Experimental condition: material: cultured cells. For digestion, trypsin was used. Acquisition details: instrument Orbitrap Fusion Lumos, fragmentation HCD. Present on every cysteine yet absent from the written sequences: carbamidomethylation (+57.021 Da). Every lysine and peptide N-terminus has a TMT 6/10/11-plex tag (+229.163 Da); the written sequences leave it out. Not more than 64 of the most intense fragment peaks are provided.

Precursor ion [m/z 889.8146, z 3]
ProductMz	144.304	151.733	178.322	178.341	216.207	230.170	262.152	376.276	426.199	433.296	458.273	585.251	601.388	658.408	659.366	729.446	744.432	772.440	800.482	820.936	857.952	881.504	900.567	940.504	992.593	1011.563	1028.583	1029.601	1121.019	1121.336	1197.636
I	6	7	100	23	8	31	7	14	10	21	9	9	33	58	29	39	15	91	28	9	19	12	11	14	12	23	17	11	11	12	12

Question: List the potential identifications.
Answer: VENSIPAAGETQNVEVAAGPAGK
Confidence: very strong, 99%
Other candidates: none found

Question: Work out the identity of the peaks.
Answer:
ion	m/z
intact tag	230.17
y1	376.28
int PAAGE	426.20
y2	433.30
y4	601.39
y5	658.41
b4	659.37
y6	729.45
b5	772.44
y7	800.48
b8	1011.56
y9	1028.58
b10	1197.64

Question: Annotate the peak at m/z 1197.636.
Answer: The ion b10 accounts for m/z 1197.636: the first 10 residues (VENSIPAAGE), charge 1+.